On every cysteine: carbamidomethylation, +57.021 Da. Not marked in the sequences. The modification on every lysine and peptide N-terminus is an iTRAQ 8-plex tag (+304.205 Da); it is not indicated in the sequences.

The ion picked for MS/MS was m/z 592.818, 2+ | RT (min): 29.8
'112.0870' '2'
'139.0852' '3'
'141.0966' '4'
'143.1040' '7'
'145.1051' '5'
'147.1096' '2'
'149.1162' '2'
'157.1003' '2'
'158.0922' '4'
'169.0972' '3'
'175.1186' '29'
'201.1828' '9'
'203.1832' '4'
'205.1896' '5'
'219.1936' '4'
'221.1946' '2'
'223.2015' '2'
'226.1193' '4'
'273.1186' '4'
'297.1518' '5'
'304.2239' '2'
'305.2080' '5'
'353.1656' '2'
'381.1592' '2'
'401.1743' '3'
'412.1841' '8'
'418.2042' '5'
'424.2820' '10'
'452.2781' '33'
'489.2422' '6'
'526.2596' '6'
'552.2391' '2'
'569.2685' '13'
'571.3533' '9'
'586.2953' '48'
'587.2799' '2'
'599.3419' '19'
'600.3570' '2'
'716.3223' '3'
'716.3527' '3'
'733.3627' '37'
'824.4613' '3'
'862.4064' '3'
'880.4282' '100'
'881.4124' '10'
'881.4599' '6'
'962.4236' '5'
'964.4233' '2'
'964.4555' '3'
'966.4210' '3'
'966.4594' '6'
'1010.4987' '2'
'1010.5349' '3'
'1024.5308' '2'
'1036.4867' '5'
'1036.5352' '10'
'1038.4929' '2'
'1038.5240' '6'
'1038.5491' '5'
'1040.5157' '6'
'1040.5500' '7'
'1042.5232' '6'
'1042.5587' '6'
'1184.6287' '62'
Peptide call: FFPAGADR
Certainty: very strong, 99%
Formula: C48[13C]7H81N14[15N]O14 | Calculated monoisotopic mass: 1183.6293 Da | Matched intensity: 51% | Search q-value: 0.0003 | Protein match: Protein disulfide-isomerase (P4HB, A0ABI7YP54) | Position in protein: 447-454 | Organism: Felis catus
Peak annotations: y1 (175.12), y4 (418.20), y5 (489.24), y6 (586.30), y7 (733.36), b1 (452.28), b2 (599.34), b5 (824.46), b7 (1010.53), y1-NH3 (158.09), y2-NH3 (273.12), y4-NH3 (401.17), y6-NH3 (569.27), a1 (424.28), a2 (571.35), parent (1184.63), internal PAG (226.12), internal PAGAD (412.18), imm R-NH3 (112.09)

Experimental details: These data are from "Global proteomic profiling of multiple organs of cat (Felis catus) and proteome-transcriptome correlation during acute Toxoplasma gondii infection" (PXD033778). The sample was taken from Felis catus. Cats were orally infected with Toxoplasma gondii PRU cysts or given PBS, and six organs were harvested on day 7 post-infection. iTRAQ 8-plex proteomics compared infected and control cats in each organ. Conditions of this sample: time: 7 days post-infection. The peptides result from digestion with trypsin. Acquisition instrument: TripleTOF 5600.